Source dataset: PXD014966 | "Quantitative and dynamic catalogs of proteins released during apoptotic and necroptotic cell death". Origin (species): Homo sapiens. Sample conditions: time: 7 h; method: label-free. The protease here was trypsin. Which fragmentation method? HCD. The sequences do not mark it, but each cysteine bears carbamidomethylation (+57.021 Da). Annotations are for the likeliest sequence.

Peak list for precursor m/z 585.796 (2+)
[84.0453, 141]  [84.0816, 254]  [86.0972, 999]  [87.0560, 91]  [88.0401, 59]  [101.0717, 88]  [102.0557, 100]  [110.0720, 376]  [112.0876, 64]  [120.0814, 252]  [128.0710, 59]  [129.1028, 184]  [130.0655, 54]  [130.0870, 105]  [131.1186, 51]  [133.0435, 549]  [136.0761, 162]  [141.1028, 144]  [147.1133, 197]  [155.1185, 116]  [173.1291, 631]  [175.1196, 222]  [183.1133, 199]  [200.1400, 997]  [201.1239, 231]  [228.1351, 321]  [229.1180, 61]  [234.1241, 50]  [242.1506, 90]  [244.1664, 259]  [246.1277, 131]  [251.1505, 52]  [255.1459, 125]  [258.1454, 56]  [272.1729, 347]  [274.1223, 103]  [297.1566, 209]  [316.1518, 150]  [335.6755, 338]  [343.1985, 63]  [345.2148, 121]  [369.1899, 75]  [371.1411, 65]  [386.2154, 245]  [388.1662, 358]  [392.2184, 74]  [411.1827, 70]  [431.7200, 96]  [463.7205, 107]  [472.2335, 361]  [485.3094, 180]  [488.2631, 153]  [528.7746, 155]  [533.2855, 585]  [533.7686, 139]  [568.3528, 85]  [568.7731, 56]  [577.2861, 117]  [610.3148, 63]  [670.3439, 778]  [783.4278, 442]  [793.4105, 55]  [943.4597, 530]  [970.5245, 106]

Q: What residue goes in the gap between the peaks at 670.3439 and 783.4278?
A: A difference of 113.0839 is observed; it matches leucine or isoleucine (L/I), residue mass 113.0841.

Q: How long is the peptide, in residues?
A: 9 residues long.

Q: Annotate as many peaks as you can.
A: {"y1 +R": 175.1196, "y2 +P": 272.1729, "y3 +N": 386.2154, "y4 +F": 533.2855, "y5 +H": 670.3439, "y5++": 335.6755, "y6 +L": 783.4278, "y6++": 392.2184, "y7 +C": 943.4597, "y7++": 472.2335, "y8++ +L": 528.7746, "b2 +NL": 228.1351, "b3 +C": 388.1662, "y2-NH3": 255.1459, "y3-NH3": 369.1899, "y7-NH3++": 463.7205, "b3-NH3": 371.1411, "a1": 87.0560, "a2": 200.1400, "parent-NH3++": 577.2861, "internal LC-CO": 246.1277, "internal LH": 251.1505, "internal LC": 274.1223, "internal CLH": 411.1827, "imm. L/I": 86.0972, "imm. H": 110.0720, "imm. R-NH3": 112.0876, "imm. F": 120.0814, "imm. C(cam)": 133.0435}

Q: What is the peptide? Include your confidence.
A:
* NLCLHFNPR (99%)

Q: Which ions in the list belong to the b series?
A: b2 and b3.

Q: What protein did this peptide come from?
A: Galectin-1 (LGALS1, P09382), residues 41 to 49.